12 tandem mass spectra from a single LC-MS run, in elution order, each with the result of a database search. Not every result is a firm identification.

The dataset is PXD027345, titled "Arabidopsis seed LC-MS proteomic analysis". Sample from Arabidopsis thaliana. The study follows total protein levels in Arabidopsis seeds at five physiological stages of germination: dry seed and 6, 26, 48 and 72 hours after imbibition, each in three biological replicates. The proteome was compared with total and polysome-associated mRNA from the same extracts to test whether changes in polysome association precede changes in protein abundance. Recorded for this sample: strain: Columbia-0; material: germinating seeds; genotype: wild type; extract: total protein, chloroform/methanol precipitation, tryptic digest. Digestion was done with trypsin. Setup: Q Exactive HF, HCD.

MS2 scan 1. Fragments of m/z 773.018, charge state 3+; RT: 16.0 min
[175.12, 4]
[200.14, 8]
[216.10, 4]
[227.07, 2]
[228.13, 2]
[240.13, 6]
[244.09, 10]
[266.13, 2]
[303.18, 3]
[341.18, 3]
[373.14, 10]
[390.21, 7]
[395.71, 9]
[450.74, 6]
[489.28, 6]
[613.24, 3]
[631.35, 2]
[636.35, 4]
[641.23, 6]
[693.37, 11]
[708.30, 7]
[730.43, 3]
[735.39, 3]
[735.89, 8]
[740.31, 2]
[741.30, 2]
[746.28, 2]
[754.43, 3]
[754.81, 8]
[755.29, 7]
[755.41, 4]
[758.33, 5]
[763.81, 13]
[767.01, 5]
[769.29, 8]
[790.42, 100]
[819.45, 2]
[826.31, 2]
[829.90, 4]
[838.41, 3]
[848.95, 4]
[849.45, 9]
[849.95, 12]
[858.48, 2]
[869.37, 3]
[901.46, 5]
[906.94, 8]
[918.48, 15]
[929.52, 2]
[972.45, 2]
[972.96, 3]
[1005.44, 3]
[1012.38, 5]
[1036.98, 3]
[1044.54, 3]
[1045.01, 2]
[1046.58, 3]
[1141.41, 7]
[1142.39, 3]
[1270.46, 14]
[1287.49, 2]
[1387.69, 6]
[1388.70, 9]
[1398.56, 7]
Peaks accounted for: 175.12 = y1+ | 303.18 = y3+ | 390.21 = y4+ | 489.28 = y5+ | 636.35 = y6+ | 693.37 = y7+ | 790.42 = y8+ | 395.71 = y8++ | 918.48 = y9+ | 1046.58 = y10+ | 838.41 = y16++ | 906.94 = y17++ | 972.45 = y18++ | 1036.98 = y19++ | 244.09 = b2+ | 373.14 = b3+ | 641.23 = b5+ | 769.29 = b6+ | 826.31 = b7+ | 1012.38 = b9+ | 1141.41 = b10+ | 1270.46 = b11+ | 1398.56 = b12+ | 763.81 = b13++ | 901.46 = y9-NH3+ | 450.74 = y9-H2O++ | 829.90 = y16-NH3++ | 227.07 = b2-NH3+ | 754.81 = b13-H2O++ | 755.29 = b13-NH3++ | 216.10 = a2+ | 613.24 = a5+ | 741.30 = a6+ | 767.01 = p-NH3+++ | 266.13 = int. HQ | 972.96 = y18++ 13C
Best hit: DQEMHQGGEEEKQPGFVSGAR with an M+1 precursor
Assignment confidence: 99%
Modifications: none
Calculated monoisotopic mass: 2315.0237 Da
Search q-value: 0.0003

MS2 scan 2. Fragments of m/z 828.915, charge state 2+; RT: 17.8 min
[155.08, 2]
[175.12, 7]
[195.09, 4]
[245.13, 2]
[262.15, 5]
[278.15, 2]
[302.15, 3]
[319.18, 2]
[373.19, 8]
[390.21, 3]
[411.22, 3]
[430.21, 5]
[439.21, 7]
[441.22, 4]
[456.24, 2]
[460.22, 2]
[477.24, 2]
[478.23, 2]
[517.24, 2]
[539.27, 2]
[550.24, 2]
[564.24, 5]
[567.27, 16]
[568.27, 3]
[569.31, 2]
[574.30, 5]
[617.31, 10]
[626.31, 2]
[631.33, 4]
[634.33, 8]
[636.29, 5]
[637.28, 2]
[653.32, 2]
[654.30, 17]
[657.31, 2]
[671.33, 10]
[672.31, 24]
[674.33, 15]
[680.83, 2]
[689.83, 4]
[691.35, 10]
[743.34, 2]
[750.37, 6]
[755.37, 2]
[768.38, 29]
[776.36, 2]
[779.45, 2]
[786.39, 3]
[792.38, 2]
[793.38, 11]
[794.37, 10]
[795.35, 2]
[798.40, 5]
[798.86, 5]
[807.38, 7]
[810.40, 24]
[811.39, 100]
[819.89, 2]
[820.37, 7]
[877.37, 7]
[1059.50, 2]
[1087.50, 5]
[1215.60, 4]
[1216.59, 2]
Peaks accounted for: 278.15 = y2+ | 441.22 = y3+ | 569.31 = y4+ | 779.45 = y6+ | 564.24 = b4+ | 877.37 = b7+ | 1087.50 = b9+ | 1215.60 = b10+ | 689.83 = b11++ | 680.83 = b11-H2O++ | 819.89 = p-NH3++
Best hit: RYEDSPEPIKYMK with an M+1 precursor
Assignment confidence: 90%
Modifications: none
Calculated monoisotopic mass: 1654.8025 Da
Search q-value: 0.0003

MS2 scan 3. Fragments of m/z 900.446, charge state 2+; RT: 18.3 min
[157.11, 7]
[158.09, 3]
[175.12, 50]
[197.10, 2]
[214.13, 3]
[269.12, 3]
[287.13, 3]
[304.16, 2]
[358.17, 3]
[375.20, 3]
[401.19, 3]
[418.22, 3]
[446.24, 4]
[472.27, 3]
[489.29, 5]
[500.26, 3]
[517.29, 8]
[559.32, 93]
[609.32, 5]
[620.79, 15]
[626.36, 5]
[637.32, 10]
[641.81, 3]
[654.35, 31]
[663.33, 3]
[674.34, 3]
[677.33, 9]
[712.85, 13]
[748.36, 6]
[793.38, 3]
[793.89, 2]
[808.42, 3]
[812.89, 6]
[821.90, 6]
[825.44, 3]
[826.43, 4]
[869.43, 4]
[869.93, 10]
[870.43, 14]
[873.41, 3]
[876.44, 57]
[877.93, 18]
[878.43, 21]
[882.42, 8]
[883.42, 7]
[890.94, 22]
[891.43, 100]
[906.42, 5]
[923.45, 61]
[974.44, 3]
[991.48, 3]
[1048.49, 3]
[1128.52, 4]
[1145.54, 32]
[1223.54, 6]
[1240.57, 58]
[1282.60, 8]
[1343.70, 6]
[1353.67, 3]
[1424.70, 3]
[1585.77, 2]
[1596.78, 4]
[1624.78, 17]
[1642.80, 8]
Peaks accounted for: 175.12 = y1+ | 304.16 = y2+ | 375.20 = y3+ | 446.24 = y4+ | 559.32 = y5+ | 674.34 = y6+ | 876.44 = y8+ | 991.48 = y9+ | 1048.49 = y10+ | 1145.54 = y11+ | 1282.60 = y12+ | 641.81 = y12++ | 1585.77 = y15+ | 793.38 = y15++ | 1642.80 = y16+ | 821.90 = y16++ | 214.13 = b2+ | 418.22 = b4+ | 517.29 = b5+ | 654.35 = b6+ | 808.42 = b8+ | 923.45 = b9+ | 1240.57 = b12+ | 620.79 = b12++ | 1353.67 = b13+ | 677.33 = b13++ | 1424.70 = b14+ | 712.85 = b14++ | 748.36 = b15++ | 1624.78 = b16+ | 812.89 = b16++ | 157.11 = y1-H2O+ | 158.09 = y1-NH3+ | 287.13 = y2-NH3+ | 358.17 = y3-NH3+ | 974.44 = y9-NH3+ | 1128.52 = y11-NH3+ | 197.10 = b2-NH3+ | 401.19 = b4-NH3+ | 500.26 = b5-NH3+ | 637.32 = b6-NH3+ | 906.42 = b9-NH3+ | 1223.54 = b12-NH3+ | 489.29 = a5+ | 626.36 = a6+ | 1596.78 = a16+ | 890.94 = p-H2O++ | 891.43 = p-NH3++
Best hit: RGGFVHPGDTTDLAAER with an M+1 precursor
Assignment confidence: 99%
Modifications: none
Calculated monoisotopic mass: 1797.8758 Da
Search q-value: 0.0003

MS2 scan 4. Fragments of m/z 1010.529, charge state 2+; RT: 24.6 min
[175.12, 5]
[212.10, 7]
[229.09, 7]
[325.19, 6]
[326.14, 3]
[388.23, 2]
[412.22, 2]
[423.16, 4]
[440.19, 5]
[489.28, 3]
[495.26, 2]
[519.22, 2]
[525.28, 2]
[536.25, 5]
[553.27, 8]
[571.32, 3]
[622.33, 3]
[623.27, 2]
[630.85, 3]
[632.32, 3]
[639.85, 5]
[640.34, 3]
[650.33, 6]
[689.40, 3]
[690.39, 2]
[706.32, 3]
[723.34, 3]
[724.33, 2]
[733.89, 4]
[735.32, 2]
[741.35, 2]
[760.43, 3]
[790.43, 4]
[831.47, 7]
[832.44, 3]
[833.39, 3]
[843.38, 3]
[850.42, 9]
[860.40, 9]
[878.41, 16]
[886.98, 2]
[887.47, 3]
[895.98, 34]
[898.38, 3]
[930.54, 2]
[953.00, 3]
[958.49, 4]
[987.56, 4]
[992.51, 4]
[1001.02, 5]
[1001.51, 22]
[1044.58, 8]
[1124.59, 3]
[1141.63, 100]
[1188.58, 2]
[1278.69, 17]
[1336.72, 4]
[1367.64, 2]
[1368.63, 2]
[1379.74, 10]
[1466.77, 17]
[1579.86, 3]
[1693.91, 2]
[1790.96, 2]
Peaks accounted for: 388.23 = y4+ | 489.28 = y5+ | 689.40 = y7+ | 760.43 = y8+ | 831.47 = y9+ | 930.54 = y10+ | 987.56 = y11+ | 1044.58 = y12+ | 1141.63 = y13+ | 571.32 = y13++ | 1278.69 = y14+ | 639.85 = y14++ | 1379.74 = y15+ | 1466.77 = y16+ | 733.89 = y16++ | 1579.86 = y17+ | 790.43 = y17++ | 1693.91 = y18+ | 1790.96 = y19+ | 895.98 = y19++ | 953.00 = y20++ | 229.09 = b2+ | 326.14 = b3+ | 440.19 = b4+ | 553.27 = b5+ | 741.35 = b7+ | 878.41 = b8+ | 1188.58 = b12+ | 630.85 = y14-H2O++ | 886.98 = y19-H2O++ | 887.47 = y19-NH3++ | 423.16 = b4-NH3+ | 536.25 = b5-NH3+ | 723.34 = b7-H2O+ | 860.40 = b8-H2O+ | 525.28 = a5+ | 850.42 = a8+ | 1001.02 = p-H2O++ | 1001.51 = p-NH3++ | 212.10 = int. NP | 325.19 = int. PNL | 650.33 = int. PNLSTH
Best hit: NNPNLSTHPGGVAASITAAAR with an M+1 precursor
Assignment confidence: 99%
Modifications: none
Calculated monoisotopic mass: 2018.0293 Da
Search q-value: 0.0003

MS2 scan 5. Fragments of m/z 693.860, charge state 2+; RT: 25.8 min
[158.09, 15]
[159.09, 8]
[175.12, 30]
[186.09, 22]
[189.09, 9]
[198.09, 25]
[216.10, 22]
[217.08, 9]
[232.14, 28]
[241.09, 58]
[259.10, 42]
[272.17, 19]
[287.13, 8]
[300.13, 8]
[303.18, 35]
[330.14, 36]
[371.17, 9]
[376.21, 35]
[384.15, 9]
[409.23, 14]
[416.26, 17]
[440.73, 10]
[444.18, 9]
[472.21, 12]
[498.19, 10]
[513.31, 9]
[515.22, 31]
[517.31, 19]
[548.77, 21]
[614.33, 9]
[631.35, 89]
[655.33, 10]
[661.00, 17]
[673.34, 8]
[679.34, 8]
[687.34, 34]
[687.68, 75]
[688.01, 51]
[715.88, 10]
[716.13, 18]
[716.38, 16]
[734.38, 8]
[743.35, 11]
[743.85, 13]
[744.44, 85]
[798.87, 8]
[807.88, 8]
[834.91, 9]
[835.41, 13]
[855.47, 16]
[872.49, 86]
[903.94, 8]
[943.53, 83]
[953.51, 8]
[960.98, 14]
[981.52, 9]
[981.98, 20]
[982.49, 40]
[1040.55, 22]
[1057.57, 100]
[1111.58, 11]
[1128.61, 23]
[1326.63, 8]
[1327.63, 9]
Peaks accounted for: 175.12 = y1+ | 232.14 = y2+ | 303.18 = y3+ | 416.26 = y4+ | 517.31 = y5+ | 631.35 = y6+ | 744.44 = y7+ | 872.49 = y8+ | 943.53 = y9+ | 1057.57 = y10+ | 1128.61 = y11+ | 259.10 = b2+ | 330.14 = b3+ | 444.18 = b4+ | 515.22 = b5+ | 158.09 = y1-NH3+ | 614.33 = y6-NH3+ | 855.47 = y8-NH3+ | 1040.55 = y10-NH3+ | 1111.58 = y11-NH3+ | 241.09 = b2-H2O+ | 498.19 = b5-NH3+ | 186.09 = int. NA | 198.09 = int. NT-H2O | 216.10 = int. NT | 300.13 = int. NAN | 371.17 = int. NANA
Best hit: (+43.01)-TNANAQINTLAGR
Assignment confidence: 90%
Modifications: carbamylation on the N-terminus
Calculated monoisotopic mass: 1385.7011 Da
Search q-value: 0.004

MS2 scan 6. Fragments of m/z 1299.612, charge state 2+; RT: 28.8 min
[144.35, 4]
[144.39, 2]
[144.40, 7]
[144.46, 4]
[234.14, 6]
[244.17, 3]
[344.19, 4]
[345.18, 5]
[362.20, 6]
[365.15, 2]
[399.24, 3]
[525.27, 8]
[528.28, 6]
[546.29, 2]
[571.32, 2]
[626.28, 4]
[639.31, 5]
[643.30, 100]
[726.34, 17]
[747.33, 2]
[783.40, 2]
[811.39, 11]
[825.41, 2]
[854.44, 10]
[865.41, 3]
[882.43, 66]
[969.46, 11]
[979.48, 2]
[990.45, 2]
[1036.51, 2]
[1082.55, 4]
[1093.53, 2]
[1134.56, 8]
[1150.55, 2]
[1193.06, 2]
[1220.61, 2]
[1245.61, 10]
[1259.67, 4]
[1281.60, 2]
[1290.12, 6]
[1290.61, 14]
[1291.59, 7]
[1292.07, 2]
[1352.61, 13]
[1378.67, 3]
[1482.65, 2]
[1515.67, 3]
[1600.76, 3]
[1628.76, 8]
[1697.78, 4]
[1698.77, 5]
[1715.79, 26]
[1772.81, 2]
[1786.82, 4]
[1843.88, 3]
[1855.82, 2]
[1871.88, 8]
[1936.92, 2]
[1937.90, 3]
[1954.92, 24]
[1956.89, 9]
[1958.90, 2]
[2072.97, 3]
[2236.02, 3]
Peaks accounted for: 234.14 = y2+ | 362.20 = y3+ | 525.27 = y4+ | 639.31 = y5+ | 726.34 = y6+ | 825.41 = y7+ | 969.46 = y9+ | 1082.55 = y10+ | 1245.61 = y11+ | 1786.82 = y18+ | 1954.92 = y20+ | 399.24 = b3+ | 528.28 = b4+ | 643.30 = b5+ | 811.39 = b7+ | 882.43 = b8+ | 979.48 = b9+ | 1036.51 = b10+ | 1093.53 = b11+ | 1150.55 = b12+ | 1352.61 = b14+ | 1515.67 = b15+ | 1628.76 = b16+ | 1715.79 = b17+ | 1772.81 = b18+ | 1871.88 = b19+ | 1958.90 = b20+ | 2072.97 = b21+ | 2236.02 = b22+ | 344.19 = y3-H2O+ | 345.18 = y3-NH3+ | 1937.90 = y20-NH3+ | 626.28 = b5-NH3+ | 865.41 = b8-NH3+ | 1697.78 = b17-H2O+ | 1698.77 = b17-NH3+ | 783.40 = a7+ | 854.44 = a8+ | 1600.76 = a16+ | 1843.88 = a19+ | 1290.61 = p-NH3++ | 365.15 = int. SNY
Best hit: RLEEDPAAPGGGSDYLSGVSNYQSK with an M+1 precursor
Assignment confidence: 99%
Modifications: none
Calculated monoisotopic mass: 2596.2041 Da
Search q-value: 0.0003

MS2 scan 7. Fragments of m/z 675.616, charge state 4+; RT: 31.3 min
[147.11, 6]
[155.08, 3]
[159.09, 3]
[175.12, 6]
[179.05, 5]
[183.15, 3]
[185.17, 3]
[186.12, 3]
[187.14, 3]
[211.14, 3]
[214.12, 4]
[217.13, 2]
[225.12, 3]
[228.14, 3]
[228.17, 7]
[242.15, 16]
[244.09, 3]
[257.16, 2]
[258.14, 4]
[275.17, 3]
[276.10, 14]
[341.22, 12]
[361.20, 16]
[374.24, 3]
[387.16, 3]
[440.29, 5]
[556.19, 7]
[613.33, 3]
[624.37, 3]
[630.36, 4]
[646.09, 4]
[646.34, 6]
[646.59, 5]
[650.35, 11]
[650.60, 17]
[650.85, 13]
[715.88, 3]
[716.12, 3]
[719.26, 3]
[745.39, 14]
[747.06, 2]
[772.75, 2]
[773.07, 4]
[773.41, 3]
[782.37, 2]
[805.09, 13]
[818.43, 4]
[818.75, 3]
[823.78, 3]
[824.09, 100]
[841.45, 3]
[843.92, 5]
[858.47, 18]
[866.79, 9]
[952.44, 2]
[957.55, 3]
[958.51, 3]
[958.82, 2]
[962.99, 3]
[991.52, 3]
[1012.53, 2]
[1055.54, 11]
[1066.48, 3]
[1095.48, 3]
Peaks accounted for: 175.12 = y1+ | 361.20 = y2+ | 1095.48 = y8+ | 843.92 = y13++ | 805.09 = y19+++ | 824.09 = y20+++ | 866.79 = y21+++ | 650.35 = y21++++ | 228.17 = b2+ | 962.99 = y15-NH3++ | 1012.53 = y16-NH3++ | 211.14 = b2-NH3+ | 159.09 = Imm-W | 650.60 = y21++++ 13C | 650.85 = y21++++ 13C2
Best hit: VKGPFQVVRPPLRQPYESEEWR with an M+2 precursor
Assignment confidence: 90%
Modifications: none
Calculated monoisotopic mass: 2696.4187 Da
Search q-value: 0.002

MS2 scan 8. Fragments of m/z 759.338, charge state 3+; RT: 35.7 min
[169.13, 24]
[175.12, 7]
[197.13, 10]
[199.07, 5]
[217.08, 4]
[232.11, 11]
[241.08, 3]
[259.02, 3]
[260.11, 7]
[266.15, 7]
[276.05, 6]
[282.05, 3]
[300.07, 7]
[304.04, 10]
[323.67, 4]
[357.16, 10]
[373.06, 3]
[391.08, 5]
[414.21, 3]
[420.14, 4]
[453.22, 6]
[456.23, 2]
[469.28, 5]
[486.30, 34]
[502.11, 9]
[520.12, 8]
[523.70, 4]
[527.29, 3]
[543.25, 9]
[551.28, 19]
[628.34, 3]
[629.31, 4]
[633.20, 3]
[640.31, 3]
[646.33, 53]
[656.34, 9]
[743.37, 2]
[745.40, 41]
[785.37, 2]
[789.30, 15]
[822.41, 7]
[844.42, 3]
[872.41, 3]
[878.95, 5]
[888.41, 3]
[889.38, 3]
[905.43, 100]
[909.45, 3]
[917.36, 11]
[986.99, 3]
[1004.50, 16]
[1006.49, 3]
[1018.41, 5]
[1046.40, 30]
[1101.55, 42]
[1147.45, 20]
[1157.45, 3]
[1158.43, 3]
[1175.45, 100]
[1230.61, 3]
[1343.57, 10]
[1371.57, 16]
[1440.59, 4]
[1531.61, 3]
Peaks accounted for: nothing assigned
Best hit: none found

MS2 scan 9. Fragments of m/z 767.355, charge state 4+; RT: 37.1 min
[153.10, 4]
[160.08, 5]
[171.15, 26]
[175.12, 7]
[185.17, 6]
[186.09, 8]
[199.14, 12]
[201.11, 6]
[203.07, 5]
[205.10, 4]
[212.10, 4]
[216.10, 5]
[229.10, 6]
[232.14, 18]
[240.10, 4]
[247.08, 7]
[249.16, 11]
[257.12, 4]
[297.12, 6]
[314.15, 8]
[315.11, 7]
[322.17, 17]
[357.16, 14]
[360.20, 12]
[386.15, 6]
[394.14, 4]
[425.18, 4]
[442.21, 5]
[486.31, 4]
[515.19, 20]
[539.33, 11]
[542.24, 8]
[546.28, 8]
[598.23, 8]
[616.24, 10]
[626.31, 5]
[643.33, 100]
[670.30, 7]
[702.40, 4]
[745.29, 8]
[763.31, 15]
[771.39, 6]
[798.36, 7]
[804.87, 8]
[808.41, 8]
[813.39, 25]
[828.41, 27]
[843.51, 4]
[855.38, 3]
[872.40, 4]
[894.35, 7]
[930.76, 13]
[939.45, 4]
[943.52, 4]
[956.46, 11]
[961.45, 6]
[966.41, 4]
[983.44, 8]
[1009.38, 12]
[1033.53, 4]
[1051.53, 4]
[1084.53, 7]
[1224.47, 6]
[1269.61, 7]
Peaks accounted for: 175.12 = y1+ | 232.14 = y2+ | 360.20 = y3+ | 546.28 = y4+ | 643.33 = y5+ | 322.17 = y5++ | 771.39 = y6+ | 828.41 = y7+ | 956.46 = y8+ | 1084.53 = y9+ | 1269.61 = y11+ | 813.39 = y14++ | 199.14 = b2+ | 961.45 = b9+ | 626.31 = y5-NH3+ | 939.45 = y8-NH3+ | 804.87 = y14-NH3++ | 171.15 = a2+ | 186.09 = int. QG | 201.11 = int. PM-CO | 203.07 = int. DS | 216.10 = int. SQ | 229.10 = int. PM | 257.12 = int. QQ | 314.15 = int. QGQ | 315.11 = int. PGC(+57.02) | 357.16 = int. QPM | 386.15 = int. PGC(+57.02)A | 442.21 = int. QGQQ | 515.19 = int. PGC(+57.02)AE | 542.24 = int. PMQGQ | 616.24 = int. PGC(+57.02)AET | 670.30 = int. PMQGQQ
Best hit: VVPGC(+57.02)AETFM(+15.99)DSQPMQGQQQGQPWQGR with an M+3 precursor
Assignment confidence: 80%
Also possible: something unlisted, probability 20%

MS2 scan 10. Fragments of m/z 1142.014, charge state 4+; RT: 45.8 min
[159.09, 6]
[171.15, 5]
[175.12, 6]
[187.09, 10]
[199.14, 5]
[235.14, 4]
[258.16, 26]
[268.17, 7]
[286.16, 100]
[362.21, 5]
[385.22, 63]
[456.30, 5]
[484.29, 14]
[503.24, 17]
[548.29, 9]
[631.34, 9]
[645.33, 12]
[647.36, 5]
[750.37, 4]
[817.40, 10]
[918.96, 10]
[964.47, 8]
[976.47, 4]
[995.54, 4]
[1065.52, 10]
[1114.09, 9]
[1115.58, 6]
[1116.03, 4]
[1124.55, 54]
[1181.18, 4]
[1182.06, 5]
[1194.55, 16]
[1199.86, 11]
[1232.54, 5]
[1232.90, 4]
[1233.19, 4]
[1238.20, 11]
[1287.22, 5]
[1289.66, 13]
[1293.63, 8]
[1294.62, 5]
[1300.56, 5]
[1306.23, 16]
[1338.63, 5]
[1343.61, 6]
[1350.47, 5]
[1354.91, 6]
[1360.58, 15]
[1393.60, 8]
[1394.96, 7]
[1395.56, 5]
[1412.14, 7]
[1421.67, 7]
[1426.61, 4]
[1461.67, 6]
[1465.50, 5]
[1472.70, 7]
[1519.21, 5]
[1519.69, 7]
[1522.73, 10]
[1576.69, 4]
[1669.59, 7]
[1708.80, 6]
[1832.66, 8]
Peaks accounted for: 175.12 = y1+ | 503.24 = y4+ | 631.34 = y5+ | 817.40 = y7+ | 964.47 = y8+ | 1065.52 = y9+ | 1194.55 = y10+ | 1293.63 = y11+ | 1522.73 = y13+ | 1708.80 = y14+ | 918.96 = y15++ | 976.47 = y16++ | 1124.55 = y19++ | 1182.06 = y20++ | 1343.61 = y22++ | 1412.14 = y23++ | 1461.67 = y24++ | 1576.69 = y26++ | 1199.86 = y30+++ | 1238.20 = y31+++ | 1287.22 = y32+++ | 1306.23 = y33+++ | 1360.58 = y34+++ | 1393.60 = y35+++ | 1426.61 = y36+++ | 286.16 = b2+ | 385.22 = b3+ | 484.29 = b4+ | 647.36 = b5+ | 1116.03 = y19-NH3++ | 258.16 = a2+ | 456.30 = a4+ | 171.15 = int. VV-CO | 199.14 = int. VV | 362.21 = int. VVY | 548.29 = int. WVVY | 159.09 = Imm-W
Best hit: VWVVYGFN(+0.98)GC(+57.02)EVDDVHC(+57.02)YDPAQDKWTQVETFGEKPC(+57.02)AR with an M+2 precursor
Assignment confidence: 75%
Also possible: VWVVYGFNGC(+57.02)EVDDVHC(+57.02)YDPAQDKWTQVETFGEKPC(+57.02)AR with an M+3 precursor, probability 10%

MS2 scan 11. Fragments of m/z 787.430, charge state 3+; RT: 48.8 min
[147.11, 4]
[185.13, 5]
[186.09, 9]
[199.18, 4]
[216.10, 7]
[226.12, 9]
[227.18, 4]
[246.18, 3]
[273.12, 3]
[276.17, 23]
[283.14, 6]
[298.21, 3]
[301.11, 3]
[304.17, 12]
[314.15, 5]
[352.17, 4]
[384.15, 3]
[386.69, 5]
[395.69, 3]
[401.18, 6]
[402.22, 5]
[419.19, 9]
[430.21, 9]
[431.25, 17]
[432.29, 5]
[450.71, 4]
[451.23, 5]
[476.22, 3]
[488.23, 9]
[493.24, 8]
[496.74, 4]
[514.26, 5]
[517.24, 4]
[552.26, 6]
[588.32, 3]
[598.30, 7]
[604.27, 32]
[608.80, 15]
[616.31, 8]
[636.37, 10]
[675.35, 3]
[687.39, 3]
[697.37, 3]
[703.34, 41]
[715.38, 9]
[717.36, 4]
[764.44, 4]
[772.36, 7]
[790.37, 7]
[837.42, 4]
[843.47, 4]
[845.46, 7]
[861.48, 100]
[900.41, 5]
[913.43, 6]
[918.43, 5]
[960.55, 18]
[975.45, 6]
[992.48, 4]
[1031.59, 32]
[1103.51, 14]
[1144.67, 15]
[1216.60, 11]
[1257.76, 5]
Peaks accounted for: 147.11 = y1+ | 246.18 = y2+ | 432.29 = y4+ | 636.37 = y6+ | 764.44 = y7+ | 861.48 = y8+ | 431.25 = y8++ | 960.55 = y9+ | 1031.59 = y10+ | 1144.67 = y11+ | 1257.76 = y12+ | 304.17 = b2+ | 419.19 = b3+ | 476.22 = b4+ | 604.27 = b5+ | 703.34 = b6+ | 790.37 = b7+ | 918.43 = b8+ | 975.45 = b9+ | 1103.51 = b10+ | 1216.60 = b11+ | 843.47 = y8-H2O+ | 401.18 = b3-H2O+ | 772.36 = b7-H2O+ | 900.41 = b8-H2O+ | 276.17 = a2+ | 675.35 = a6+ | 185.13 = int. IA | 186.09 = int. GQ | 199.18 = int. LI-CO | 216.10 = int. SQ | 226.12 = int. PQ | 227.18 = int. LI | 273.12 = int. SQG | 283.14 = int. PQG | 298.21 = int. LIA | 301.11 = int. DGQ | 314.15 = int. QGQ | 430.21 = int. PQGF | 517.24 = int. PQGFS | 616.31 = int. PQGFSV
Best hit: (+57.02)-VFDGQVSQGQLIAVPQGFSVVK
Assignment confidence: 75%
Also possible: something unlisted, probability 25%

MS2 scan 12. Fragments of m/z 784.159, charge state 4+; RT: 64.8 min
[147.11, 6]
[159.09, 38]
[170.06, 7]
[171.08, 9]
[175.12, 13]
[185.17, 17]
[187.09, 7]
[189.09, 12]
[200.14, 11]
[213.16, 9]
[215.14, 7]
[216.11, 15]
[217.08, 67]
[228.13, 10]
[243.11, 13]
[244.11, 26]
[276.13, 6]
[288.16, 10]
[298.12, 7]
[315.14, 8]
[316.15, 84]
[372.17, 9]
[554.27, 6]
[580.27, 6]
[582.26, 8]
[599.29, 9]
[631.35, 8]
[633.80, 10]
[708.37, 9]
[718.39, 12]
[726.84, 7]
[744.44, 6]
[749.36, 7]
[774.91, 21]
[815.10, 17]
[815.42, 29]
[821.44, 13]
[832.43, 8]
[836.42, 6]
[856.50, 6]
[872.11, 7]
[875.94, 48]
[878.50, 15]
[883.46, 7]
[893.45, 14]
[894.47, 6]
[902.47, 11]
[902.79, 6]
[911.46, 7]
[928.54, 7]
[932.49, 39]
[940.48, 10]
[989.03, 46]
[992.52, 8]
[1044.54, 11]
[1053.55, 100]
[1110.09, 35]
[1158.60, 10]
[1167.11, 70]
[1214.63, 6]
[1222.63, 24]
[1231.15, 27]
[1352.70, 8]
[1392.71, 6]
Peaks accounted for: 175.12 = y1+ | 580.27 = y4+ | 708.37 = y5+ | 1053.55 = y8+ | 1392.71 = y11+ | 774.91 = y12++ | 832.43 = y13++ | 875.94 = y14++ | 932.49 = y15++ | 989.03 = y16++ | 1110.09 = y18++ | 1167.11 = y19++ | 1231.15 = y20++ | 1352.70 = y22++ | 217.08 = b2+ | 316.15 = b3+ | 1044.54 = y17-H2O++ | 1158.60 = y19-NH3++ | 1222.63 = y20-NH3++ | 189.09 = a2+ | 288.16 = a3+ | 185.17 = int. VI-CO | 200.14 = int. NI-CO | 213.16 = int. VI | 216.11 = int. GW-CO | 228.13 = int. NI | 243.11 = int. QN | 244.11 = int. GW | 315.14 = int. WQ | 372.17 = int. GWQ | 159.09 = Imm-W
Best hit: TDVIGWQNIELISDRPLETMLKEFER with an M+1 precursor
Assignment confidence: 99%
Modifications: none
Calculated monoisotopic mass: 3131.5961 Da
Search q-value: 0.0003